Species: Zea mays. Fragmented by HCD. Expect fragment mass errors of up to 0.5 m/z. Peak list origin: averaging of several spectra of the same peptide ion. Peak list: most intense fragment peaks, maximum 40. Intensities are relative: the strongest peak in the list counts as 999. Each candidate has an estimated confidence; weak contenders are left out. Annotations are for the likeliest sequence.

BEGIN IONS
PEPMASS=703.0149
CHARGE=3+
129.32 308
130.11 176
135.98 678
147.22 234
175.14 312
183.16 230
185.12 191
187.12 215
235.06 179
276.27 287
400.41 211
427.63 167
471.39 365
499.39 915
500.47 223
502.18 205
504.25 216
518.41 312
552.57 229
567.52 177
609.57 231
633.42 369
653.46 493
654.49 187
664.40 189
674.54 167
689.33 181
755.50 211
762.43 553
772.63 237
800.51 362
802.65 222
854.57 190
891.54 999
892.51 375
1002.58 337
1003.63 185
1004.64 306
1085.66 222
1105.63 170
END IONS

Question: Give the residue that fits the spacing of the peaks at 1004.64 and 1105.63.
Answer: Observed 100.99, residue mass 101.05, matched to threonine (T).

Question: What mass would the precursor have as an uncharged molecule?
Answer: 2106.023 Da, where the mass equals 3 times (m/z − 1.00728).

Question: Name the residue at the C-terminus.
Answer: Arginine, written R.

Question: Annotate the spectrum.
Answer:
129.32: a1
175.14: y1
276.27: y2
400.41: b4
471.39: a5
499.39: b5
500.47: b5 isotope
502.18: b10^2+
518.41: y4
552.57: b11^2+
633.42: y5
653.46: b7
664.40: b13-H2O^2+
762.43: y6
800.51: b8
854.57: y15^2+
891.54: y7
892.51: y7 isotope
1002.58: b10
1003.63: b10 isotope
1004.64: y8
1085.66: b11-H2O
1105.63: y9

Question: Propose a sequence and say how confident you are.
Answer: RAATVPGFSDTIEEDLETR (confidence 0.99)

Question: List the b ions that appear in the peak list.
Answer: b4, b5, b7, b8, b10 and b11.

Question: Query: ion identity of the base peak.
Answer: m/z 891.54 is labelled y7, which refers to the last 7 residues (EEDLETR), charge 1+.

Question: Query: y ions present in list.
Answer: y1, y2, y4, y5, y6, y7, y8, y9 and y15.

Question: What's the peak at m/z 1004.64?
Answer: Peak m/z 1004.64 -> y8: the last 8 residues (IEEDLETR), charge 1+.